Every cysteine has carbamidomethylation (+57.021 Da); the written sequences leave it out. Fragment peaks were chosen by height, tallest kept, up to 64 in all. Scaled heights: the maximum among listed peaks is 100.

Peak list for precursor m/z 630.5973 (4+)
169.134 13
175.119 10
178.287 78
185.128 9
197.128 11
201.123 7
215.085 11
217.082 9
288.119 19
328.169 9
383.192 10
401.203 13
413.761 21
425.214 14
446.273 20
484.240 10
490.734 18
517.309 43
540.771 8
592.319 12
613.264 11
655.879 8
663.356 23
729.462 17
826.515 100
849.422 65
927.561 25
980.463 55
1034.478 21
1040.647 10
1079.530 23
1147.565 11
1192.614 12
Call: ALHQAAAGEMVLSEALTPVLAASLR, 0.99
PTMs: none; Monoisotopic mass: 2518.3577 Da; Precursor error: +0.9 ppm; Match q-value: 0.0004; Order taken from the database: A1-L2, H3-A6, G8-E9, S13-A15, V19-L20, A22-L24
Assignments:
int(PV-CO)	169.134
y1	175.119
b2	185.128
int(PV)	197.128
int(LS)	201.123
int(SE)	217.082
int(SEA)	288.119
int(LSEA)	401.203
y8²⁺	413.761
b9²⁺	425.214
y4	446.273
b10²⁺	490.734
y5	517.309
b6	592.319
b7	663.356
y7	729.462
y8	826.515
b9	849.422
y9	927.561
b10	980.463
y10	1040.647
b11	1079.530
b12	1192.614

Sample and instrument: Source species: Escherichia coli. Sample conditions: run type: fraction series; strain: K12; material: affinity pull-down eluate from cell lysate; genotype: SPA-tagged nusG; treatment: anti-FLAG pull-down, bait NusG; extract: sulfo-SDA crosslinked tryptic peptides, peptide size exclusion fraction; fraction: SEC fraction 06. The proteins underwent trypsin digestion. Instrument of acquisition: Orbitrap Fusion Lumos.